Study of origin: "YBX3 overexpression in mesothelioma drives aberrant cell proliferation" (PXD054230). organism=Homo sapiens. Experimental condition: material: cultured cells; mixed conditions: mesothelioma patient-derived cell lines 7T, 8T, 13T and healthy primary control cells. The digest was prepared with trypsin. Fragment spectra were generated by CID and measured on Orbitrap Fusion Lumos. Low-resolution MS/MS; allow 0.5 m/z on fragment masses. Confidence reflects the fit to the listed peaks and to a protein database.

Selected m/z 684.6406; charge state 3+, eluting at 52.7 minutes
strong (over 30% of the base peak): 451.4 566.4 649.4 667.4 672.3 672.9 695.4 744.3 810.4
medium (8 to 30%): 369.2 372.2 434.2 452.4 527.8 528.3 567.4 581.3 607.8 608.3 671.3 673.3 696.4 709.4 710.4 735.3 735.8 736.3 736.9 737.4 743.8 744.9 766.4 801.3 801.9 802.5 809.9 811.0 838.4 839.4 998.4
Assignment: YNGVFQEC(cam)C(cam)QAEDK(tmtpro)
Match confidence: 0.99
Next best: none
PTMs: carbamidomethylation on C8, carbamidomethylation on C9 and a TMTpro tag on K14
Formula: C80[13C]7H131N21[15N]2O30S2
Mass error: -2.4 ppm
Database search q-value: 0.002
From protein: Albumin (ALB, P02769)
Residues: 184-197
Protein's organism: Bos taurus
Order not shown by the fragments: Y1-V4, C9-Q10
Ions assigned: 451.4 [y1+], 566.4 [y2+], 695.4 [y3+], 766.4 [y4+], 527.8 [y6++], 607.8 [y7++], 672.3 [y8++], 736.3 [y9++], 809.9 [y10++], 434.2 [b4+], 581.3 [b5+], 709.4 [b6+], 838.4 [b7+], 998.4 [b8+], 743.8 [b12++], 452.4 [y1+ isotope], 567.4 [y2+ isotope], 696.4 [y3+ isotope], 710.4 [b6+ isotope]